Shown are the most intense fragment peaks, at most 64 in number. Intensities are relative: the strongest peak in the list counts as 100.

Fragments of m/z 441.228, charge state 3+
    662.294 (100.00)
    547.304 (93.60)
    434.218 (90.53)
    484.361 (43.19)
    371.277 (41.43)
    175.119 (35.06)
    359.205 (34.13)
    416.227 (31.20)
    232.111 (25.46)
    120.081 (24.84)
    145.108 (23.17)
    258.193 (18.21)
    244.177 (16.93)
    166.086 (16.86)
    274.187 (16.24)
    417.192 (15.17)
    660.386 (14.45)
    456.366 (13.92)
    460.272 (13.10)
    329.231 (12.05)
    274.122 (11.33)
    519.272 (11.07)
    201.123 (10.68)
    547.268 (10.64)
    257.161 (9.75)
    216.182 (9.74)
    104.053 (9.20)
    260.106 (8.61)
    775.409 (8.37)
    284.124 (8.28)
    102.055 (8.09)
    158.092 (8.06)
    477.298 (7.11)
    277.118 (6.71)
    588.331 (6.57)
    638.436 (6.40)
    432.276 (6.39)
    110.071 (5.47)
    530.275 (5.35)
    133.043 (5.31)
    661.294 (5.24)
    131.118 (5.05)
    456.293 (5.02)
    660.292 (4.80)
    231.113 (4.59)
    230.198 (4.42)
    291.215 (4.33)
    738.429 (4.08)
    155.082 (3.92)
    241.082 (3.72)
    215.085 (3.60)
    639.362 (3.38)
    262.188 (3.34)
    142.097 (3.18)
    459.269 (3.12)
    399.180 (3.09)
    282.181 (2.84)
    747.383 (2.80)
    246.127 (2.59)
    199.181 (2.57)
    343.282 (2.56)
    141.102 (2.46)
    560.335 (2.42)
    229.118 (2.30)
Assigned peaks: 175.119 y1 +R; 274.187 y2 +V; 434.218 y3 +C[Carbamidomethyl]; 547.304 y4 +L; 660.386 y5 +I; 775.409 y6 +D; 244.177 b1 +[iTRAQ4plex]-V; 359.205 b2 +D; 416.227 b3 +G; 547.268 b4 +M; 662.294 b5 +D; 158.092 y1-NH3; 257.161 y2-NH3; 417.192 y3-NH3; 530.275 y4-NH3; 216.182 a1; 519.272 a4; 201.123 DI-CO internal; 229.118 DI internal; 232.111 C[Carbamidomethyl]V-CO internal; 246.127 LC[Carbamidomethyl]-CO internal; 260.106 C[Carbamidomethyl]V internal; 274.122 LC[Carbamidomethyl] internal; 104.053 immonium M; 133.043 immonium C(cam); 145.108 intact tag
Assignment: [iTRAQ4plex]-VDGMDILC[Carbamidomethyl]VR
Match confidence: very high
Not ruled out: -
Mods: an iTRAQ 4-plex tag on the N-terminus and carbamidomethylation on C8; Theoretical neutral mass: 1320.6652 Da; Matched intensity: 66%; Bond coverage: 9 of 9; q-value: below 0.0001; Source protein: Pyruvate dehydrogenase E1 component subunit alpha, somatic form, mitochondrial (Pdha1, P35486); Residues: 254-263; Species: Mus musculus

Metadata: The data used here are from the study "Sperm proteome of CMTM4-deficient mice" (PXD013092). Biological source: Mus musculus. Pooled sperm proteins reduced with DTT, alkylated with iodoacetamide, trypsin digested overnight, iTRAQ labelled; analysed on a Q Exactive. The sample: material: sperm; itraq mix: Cmtm4 knockout and wild type. Digested with trypsin. Acquisition was done on Q Exactive.